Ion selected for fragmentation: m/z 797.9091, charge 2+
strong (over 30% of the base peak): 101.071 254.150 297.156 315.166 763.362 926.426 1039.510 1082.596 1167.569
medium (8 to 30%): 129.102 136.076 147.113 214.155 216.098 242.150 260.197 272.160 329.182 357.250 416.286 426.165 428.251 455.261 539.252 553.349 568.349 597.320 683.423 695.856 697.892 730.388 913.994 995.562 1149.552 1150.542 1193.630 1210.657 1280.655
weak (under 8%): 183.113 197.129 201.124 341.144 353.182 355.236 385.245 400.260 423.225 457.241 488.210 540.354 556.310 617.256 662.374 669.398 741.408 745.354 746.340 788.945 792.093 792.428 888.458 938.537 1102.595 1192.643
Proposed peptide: VSQIQLYPNEFEK, near certain, 99%
Formula: C73H111N17O23; Calculated monoisotopic mass: 1593.8039 Da; Precursor error: -0.1 ppm; Intensity explained: 60%; Bond coverage: 7 of 12; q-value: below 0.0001; Observed mass: 1593.804 Da
Interpreted peaks: y6 (763.362); y7 (926.426); immonium Q (101.071); y8 (1039.510); y9 (1167.569); b3-H2O (297.156); b3 (315.166); y9-NH3 (1150.542); y10 (1280.655); int QI (242.150); int SQ (216.098); y1 (147.113); y1-H2O (129.102); b4 (428.251); immonium Y (136.076); int QI-CO (214.155); int SQI (329.182); y9-H2O (1149.552); y11-H2O++ (695.856); int PNEFE (617.256); y3 (423.225); b5 (556.310); int PNE (341.144); b6 (669.398); int SQIQ (457.241); y6-H2O (745.354); y6-NH3 (746.340); int IQL (355.236)
Further peaks fit a co-eluting peptide: ISALQGSFKGVFVNK (2+, m/z 797.95): b2 (201.124); b3 (272.160); b4 (385.245); y10 (1082.596); y11 (1210.657)

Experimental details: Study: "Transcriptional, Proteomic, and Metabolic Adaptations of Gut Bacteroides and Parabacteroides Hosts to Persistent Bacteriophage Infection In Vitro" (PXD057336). The digest was prepared with trypsin. For these measurements the instrument was Orbitrap Exploris 480 and fragmentation was done by HCD.